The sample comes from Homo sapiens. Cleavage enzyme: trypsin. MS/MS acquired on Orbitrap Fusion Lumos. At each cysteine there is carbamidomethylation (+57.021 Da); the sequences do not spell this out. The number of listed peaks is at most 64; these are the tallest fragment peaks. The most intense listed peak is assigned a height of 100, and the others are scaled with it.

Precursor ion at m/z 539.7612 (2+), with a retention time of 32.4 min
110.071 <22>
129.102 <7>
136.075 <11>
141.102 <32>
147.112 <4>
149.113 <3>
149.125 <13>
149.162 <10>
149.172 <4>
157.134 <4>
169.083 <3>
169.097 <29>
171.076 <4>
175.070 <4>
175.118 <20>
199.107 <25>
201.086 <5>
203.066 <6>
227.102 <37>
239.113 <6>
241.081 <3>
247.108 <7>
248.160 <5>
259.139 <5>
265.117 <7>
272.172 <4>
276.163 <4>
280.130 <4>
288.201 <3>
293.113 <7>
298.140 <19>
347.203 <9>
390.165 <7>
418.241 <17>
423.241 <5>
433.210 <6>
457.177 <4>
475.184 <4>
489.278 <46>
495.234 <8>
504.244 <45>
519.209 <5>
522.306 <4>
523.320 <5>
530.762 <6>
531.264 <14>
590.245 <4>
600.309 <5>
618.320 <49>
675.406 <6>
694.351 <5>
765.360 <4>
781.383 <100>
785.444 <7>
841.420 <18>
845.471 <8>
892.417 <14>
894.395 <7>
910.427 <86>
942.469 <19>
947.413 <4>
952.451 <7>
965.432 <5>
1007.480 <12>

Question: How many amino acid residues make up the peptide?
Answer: Number of residues: 10.

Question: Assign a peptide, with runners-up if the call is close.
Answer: APEYEAAATR
ID confidence: near certain, 99%

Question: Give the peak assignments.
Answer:
| m/z | ion |
|---|---|
| 136.08 | imm Y |
| 141.10 | a(2) |
| 169.10 | b(2) |
| 175.12 | y(1) |
| 199.11 | int(PE-CO) |
| 201.09 | int(EA) |
| 227.10 | int(PE) |
| 259.14 | y(2)-NH3 |
| 265.12 | int(EY-CO) |
| 276.16 | y(2) |
| 280.13 | b(3)-H2O |
| 293.11 | int(EY) |
| 298.14 | b(3) |
| 347.20 | y(3) |
| 390.17 | int(PEY) |
| 418.24 | y(4) |
| 489.28 | y(5) |
| 495.23 | y(9)-H2O²⁺ |
| 504.24 | y(9)²⁺ |
| 519.21 | int(PEYE) |
| 530.76 | prec-H2O²⁺ |
| 590.25 | b(5) |
| 600.31 | y(6)-H2O |
| 618.32 | y(6) |
| 781.38 | y(7) |
| 892.42 | y(8)-H2O |
| 910.43 | y(8) |
| 1007.48 | y(9) |

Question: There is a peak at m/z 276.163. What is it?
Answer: The ion y(2) accounts for m/z 276.163: the last 2 residues (TR), charge 1+.

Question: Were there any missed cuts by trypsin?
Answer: Count: 0.

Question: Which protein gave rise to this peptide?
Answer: Protein disulfide-isomerase A3 (PDIA3, P30101), residues 64 to 73.